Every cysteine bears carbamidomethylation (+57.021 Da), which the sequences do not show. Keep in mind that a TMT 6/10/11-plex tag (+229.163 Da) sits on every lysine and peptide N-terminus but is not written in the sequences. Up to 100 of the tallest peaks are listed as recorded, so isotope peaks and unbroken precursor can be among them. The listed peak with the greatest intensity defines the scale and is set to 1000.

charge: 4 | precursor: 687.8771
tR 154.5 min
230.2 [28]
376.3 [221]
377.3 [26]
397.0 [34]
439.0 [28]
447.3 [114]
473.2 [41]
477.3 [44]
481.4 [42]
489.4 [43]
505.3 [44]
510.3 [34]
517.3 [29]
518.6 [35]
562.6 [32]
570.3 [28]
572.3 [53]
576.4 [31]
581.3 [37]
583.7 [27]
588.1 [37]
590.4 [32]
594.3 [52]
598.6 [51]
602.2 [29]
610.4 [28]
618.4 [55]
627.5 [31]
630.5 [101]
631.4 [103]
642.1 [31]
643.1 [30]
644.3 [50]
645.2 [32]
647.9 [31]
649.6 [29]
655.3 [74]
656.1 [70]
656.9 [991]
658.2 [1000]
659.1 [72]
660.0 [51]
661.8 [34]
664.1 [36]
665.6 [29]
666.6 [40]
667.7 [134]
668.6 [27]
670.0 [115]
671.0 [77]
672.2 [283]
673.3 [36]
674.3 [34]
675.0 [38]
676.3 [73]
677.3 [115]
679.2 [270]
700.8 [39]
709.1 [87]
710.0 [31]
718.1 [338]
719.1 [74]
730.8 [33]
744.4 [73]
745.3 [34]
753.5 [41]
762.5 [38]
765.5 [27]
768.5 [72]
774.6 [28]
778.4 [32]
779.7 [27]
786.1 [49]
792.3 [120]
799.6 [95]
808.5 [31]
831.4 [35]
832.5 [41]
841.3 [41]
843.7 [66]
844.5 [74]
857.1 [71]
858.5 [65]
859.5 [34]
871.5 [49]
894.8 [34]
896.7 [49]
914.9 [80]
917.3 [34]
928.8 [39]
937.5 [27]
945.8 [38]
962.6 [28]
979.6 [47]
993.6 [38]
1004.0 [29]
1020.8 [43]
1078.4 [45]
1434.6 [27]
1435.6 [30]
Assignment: SSILLDVKPWDDET(-h2o)DM(ox)AK 0.50; SSILLDVKPWDDETD(-h2o)M(ox)AK 0.35
Too few site-determining ions to place the modification firmly.
Source protein: Elongation factor 1-beta (EEF1B2, P24534) | Protein positions: 140-157 | Neutral mass: 2747.479 Da
Ion assignments, assuming the first:
| m/z | ion |
|---|---|
| 376.3 | y1 |
| 377.3 | y1 13C |
| 447.3 | y2 |
| 517.3 | b3 |
| 594.3 | y3 |
| 630.5 | b4 |
| 631.4 | y12+++ |
| 658.2 | b8++ |
| 709.1 | y10-H2O++ |
| 718.1 | y10++ |
| 792.3 | y5 |
| 799.6 | b10++ |
| 858.5 | b6 |
| 859.5 | b6 13C |
| 1434.6 | y10 |

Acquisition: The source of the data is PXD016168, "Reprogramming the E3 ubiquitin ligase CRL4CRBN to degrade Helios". Source organism: Homo sapiens. Recorded for this sample: run type: fraction series; strain: Jurkat; material: cells; health: T-cell acute lymphoblastic leukemia cell line; time: 4 hours; tmt channels: vehicle (DMSO) x3, ALV1 1 µM, ALV2 1 µM; fraction: 1. Proteins were subjected to digestion with trypsin. Fragmentation was carried out by CID, with Orbitrap Fusion Lumos as the instrument. Fragment m/z values are accurate only to about 0.5.